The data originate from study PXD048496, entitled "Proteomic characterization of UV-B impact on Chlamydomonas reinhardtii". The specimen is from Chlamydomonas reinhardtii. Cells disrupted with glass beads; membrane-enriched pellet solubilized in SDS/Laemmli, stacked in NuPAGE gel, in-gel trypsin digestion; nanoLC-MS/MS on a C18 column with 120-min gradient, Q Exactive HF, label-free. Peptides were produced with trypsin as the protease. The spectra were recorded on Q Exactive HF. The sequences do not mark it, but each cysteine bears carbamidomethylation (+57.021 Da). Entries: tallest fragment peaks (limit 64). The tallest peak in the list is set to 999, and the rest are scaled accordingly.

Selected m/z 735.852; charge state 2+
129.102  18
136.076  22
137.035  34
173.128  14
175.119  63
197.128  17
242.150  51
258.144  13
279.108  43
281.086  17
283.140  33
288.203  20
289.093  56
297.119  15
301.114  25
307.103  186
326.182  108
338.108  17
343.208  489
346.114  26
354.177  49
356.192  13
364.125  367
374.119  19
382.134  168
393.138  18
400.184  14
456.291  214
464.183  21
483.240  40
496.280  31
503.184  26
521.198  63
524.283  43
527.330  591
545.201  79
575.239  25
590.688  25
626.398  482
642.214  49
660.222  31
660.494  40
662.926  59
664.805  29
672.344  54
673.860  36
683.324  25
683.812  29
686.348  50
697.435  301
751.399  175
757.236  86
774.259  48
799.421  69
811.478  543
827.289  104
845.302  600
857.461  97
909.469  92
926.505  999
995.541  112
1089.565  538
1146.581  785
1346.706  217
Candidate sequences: none found
Measured neutral mass: 1469.689 Da